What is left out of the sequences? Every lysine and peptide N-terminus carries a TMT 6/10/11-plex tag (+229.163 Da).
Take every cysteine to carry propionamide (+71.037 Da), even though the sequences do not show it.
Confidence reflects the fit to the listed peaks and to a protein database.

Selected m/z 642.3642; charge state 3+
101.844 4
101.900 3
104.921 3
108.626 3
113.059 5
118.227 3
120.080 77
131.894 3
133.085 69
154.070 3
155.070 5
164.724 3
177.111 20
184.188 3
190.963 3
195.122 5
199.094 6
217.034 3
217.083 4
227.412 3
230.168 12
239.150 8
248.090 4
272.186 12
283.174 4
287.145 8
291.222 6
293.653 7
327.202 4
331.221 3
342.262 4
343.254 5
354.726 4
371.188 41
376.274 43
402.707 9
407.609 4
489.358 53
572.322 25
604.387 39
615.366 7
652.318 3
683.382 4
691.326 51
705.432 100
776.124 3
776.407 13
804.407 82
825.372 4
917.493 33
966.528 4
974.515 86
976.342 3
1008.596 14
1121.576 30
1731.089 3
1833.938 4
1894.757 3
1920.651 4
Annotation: 705.43 -> y(4), 974.52 -> b(7), 804.41 -> b(5), 120.08 -> F immonium, 489.36 -> y(2), 691.33 -> b(4), 376.27 -> y(1), 604.39 -> y(3), 917.49 -> b(6), 1121.58 -> b(8), 1008.60 -> y(7), 230.17 -> cleaved tag, 217.08 -> internal-TD
Top hit: TECGLLGFVTDLK [very high, 99%]
PTMs: only the fixed ones | Error: -2.0 ppm | Intensity explained: 64% | Cleavages seen: 9 of 12 | Protein: Plasma membrane calcium-transporting ATPase 4 (Atp2b4, Q6Q477) | Residues: 536-548 | Protein's organism: Mus musculus

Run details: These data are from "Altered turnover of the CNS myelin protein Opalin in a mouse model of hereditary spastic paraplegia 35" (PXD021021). Source organism: Mus musculus. Conditions of this sample: material: brain myelin; mixed conditions: wild type and FA2H knockout at 6, 13 and 17 months. Digestion protease: trypsin. The mass spectrometer used for acquisition was LTQ Orbitrap Velos. Multiply charged fragments may be listed at their singly charged m/z, since the data were charge-deconvoluted.